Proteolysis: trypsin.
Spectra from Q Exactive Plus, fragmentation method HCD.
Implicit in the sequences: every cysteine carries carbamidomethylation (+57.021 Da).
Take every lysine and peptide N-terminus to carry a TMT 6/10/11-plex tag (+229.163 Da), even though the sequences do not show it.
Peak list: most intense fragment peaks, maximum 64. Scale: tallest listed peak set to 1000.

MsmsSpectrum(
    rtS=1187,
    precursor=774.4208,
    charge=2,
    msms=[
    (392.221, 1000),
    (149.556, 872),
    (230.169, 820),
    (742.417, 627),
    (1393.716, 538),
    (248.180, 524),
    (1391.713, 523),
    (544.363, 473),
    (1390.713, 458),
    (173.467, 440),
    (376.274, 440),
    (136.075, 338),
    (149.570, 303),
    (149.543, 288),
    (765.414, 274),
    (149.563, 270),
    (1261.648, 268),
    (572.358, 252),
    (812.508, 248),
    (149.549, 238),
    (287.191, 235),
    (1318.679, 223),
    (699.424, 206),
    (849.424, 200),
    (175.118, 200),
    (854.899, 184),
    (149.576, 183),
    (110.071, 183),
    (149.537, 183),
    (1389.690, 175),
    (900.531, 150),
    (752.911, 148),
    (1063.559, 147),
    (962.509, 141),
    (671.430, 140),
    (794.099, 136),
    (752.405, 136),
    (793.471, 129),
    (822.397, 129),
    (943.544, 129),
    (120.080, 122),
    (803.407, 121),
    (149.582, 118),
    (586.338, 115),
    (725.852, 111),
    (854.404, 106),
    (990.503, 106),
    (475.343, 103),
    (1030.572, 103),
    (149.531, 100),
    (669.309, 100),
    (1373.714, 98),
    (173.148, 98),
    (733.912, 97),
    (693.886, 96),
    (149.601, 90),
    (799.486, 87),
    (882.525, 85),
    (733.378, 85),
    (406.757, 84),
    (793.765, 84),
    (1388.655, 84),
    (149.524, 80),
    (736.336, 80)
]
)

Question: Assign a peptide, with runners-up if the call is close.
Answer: GPTTILMSSQGAR
ID confidence: confident, 99%

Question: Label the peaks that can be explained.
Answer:
ion	m/z
whole tag	230.169
precursor-H2O 2+	765.414
y(12)	1261.648
b(6)	812.508
b(1)	287.191
b(5)	699.424
y(8)	849.424
y(1)	175.118
y(10)	1063.559
y(9)	962.509
a(5)	671.430
b(7)	943.544
b(4)	586.338
b(8)	1030.572
b(12)	1373.714
y(7)	736.336